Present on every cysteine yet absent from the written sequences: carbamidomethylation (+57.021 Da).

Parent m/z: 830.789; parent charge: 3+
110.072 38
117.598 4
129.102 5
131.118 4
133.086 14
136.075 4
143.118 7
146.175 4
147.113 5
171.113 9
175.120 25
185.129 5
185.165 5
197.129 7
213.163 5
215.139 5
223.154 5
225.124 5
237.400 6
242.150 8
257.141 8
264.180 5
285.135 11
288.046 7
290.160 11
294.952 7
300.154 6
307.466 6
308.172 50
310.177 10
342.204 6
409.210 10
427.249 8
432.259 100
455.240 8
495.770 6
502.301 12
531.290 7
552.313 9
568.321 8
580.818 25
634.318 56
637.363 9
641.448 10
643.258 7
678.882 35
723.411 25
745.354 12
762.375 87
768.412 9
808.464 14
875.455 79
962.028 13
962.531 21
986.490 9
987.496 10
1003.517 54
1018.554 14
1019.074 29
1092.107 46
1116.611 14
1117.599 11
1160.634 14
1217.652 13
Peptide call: VAHFIHRGIELTLQIQSDTGVR (high)
Elemental formula: C110H180N34O32
Calculated mass: 2489.3503 Da
Backbone bonds with an ion: 13 of 21
From protein: Serine hydroxymethyltransferase, cytosolic (SHMT1, P34896)
Location: 421-442
Protein's organism: Homo sapiens
Neutral mass: 2489.345 Da
Order taken from the database: V1-A2, H6-E10, S17-D18, T19-V21
Explained peaks: 175.120: y1; 432.259: y4; 634.318: y6; 762.375: y7; 875.455: y8; 1003.517: y9; 1116.611: y10; 1217.652: y11; 962.028: y17^2; 1018.554: y18^2; 1092.107: y19^2; 171.113: b2; 308.172: b3; 455.240: b4; 568.321: b5; 1160.634: b10; 580.818: b10^2; 637.363: b11^2; 808.464: b14^2; 745.354: y7-NH3; 986.490: y9-NH3; 290.160: b3-H2O; 678.882: b12-H2O^2; 143.118: a2; 427.249: a4; 197.129: LT-H2O internal; 215.139: LT internal; 242.150: LQ internal; 257.141: HF-CO internal; 285.135: HF internal; 300.154: GIE internal; 110.072: Imm-H; 962.531: y17^2 isotope; 987.496: y9-NH3 isotope

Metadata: The sample derives from Homo sapiens. The digesting enzyme was trypsin. Spectra were acquired by HCD fragmentation.